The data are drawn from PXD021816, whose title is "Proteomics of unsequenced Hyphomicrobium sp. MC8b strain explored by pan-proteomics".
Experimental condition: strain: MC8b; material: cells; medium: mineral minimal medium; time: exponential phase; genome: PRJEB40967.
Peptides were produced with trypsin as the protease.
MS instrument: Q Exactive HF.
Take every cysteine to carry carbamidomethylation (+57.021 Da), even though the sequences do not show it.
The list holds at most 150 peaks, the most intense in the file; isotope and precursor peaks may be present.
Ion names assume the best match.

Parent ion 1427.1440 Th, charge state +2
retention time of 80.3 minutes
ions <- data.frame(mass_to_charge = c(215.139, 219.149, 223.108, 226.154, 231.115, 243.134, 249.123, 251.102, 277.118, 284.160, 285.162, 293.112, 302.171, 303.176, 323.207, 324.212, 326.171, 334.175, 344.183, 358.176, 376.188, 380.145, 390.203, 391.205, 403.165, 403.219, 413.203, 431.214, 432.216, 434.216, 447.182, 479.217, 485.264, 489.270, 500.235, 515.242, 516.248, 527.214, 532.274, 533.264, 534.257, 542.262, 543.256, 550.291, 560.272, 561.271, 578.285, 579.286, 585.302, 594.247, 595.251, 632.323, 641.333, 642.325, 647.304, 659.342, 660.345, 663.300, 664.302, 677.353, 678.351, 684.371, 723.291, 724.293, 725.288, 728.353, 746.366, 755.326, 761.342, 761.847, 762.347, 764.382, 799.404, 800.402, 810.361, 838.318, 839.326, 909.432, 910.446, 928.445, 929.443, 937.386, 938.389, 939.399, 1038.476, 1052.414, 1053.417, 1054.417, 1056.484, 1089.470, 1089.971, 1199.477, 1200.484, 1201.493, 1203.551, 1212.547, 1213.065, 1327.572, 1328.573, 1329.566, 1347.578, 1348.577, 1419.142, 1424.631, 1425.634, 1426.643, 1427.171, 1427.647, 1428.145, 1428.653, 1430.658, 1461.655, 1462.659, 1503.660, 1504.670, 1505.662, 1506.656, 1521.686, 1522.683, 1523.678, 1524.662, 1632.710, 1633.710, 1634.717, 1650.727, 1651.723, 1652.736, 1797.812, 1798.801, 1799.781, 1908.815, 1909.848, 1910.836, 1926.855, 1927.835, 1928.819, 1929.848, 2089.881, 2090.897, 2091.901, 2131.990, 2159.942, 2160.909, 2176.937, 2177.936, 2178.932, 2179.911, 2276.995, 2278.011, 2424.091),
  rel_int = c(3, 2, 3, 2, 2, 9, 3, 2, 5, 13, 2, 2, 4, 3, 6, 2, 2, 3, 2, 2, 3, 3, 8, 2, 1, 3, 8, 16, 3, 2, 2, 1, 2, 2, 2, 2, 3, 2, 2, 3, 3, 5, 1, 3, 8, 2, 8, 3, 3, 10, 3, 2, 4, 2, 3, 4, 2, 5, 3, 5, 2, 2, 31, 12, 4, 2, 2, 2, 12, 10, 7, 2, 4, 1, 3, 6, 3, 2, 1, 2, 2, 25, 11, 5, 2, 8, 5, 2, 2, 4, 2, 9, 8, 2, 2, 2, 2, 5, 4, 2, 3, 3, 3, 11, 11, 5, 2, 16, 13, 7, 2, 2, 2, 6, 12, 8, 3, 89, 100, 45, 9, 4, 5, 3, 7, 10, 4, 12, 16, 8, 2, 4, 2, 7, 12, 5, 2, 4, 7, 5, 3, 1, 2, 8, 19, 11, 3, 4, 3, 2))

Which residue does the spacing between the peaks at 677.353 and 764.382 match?
Here the gap is 87.029, a match for serine (S) with its residue mass of 87.032.

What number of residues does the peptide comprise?
23 amino acid residues.

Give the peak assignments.
434.22: y3, 594.25: y4, 723.29: y5, 838.32: y6, 937.39: y7, 1052.41: y8, 1199.48: y9, 1327.57: y10, 1424.63: y11, 1521.69: y12, 761.34: y12^2, 1650.73: y13, 1797.81: y14, 1926.86: y15, 2089.88: y16, 2176.94: y17, 302.17: b3, 431.21: b4, 578.29: b5, 677.35: b6, 764.38: b7, 1056.48: b9, 1203.55: b10, 1503.66: y12-18, 1504.67: y12-17, 1632.71: y13-18, 1633.71: y13-17, 1908.82: y15-18, 284.16: b3-18, 413.20: b4-18, 560.27: b5-18, 659.34: b6-18, 746.37: b7-18, 909.43: b8-18, 1038.48: b9-18, 403.22: a4, 550.29: a5, 215.14: internal TL, 223.11: internal SY-28, 226.15: internal PK, 243.13: internal LE, 249.12: internal EF-28, 251.10: internal SY, 277.12: internal EF, 293.11: internal YE, 323.21: internal PPK, 326.17: internal TLE-18, 334.18: internal FVS, 344.18: internal TLE, 358.18: internal EFV-18, 376.19: internal EFV, 380.15: internal SYE, 390.20: internal LEF, 479.22: internal VSYE, 489.27: internal LEFV, 527.21: internal SYEF, 585.30: internal PPKFD, 684.37: internal PPKFDV, 285.16: b3-18 iso1, 324.21: internal PPK iso1, 391.21: internal LEF iso1, 432.22: b4 iso1, 561.27: b5-18 iso1, 579.29: b5 iso1, 595.25: y4 iso1, 660.35: b6-18 iso1, 678.35: b6 iso1, 724.29: y5 iso1, 761.85: y12^2 iso1, 762.35: y12^2 iso2, 839.33: y6 iso1, 938.39: y7 iso1, 939.40: y7 iso2, 1053.42: y8 iso1, 1054.42: y8 iso2, 1200.48: y9 iso1, 1201.49: y9 iso2, 1328.57: y10 iso1, 1329.57: y10 iso2, 1425.63: y11 iso1, 1426.64: y11 iso2, 1505.66: y12-17 iso1, 1506.66: y12-17 iso2, 1522.68: y12 iso1, 1523.68: y12 iso2, 1634.72: y13-17 iso1, 1651.72: y13 iso1, 1652.74: y13 iso2, 1798.80: y14 iso1, 2090.90: y16 iso1, 2091.90: y16 iso2, 2177.94: y17 iso1, 2178.93: y17 iso2

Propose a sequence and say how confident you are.
STLEFVSYEFEPPKFDVDECMQR
P(correct): 99%
Competing matches: none

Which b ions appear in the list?
b3, b4, b5, b6, b7, b9 and b10.

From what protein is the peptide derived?
DNA-directed RNA polymerase subunit beta (rpoB, A0A1I7NCW8, Hyphomicrobium facile), residues 71 to 93; it is shared, with other genes numbering 1.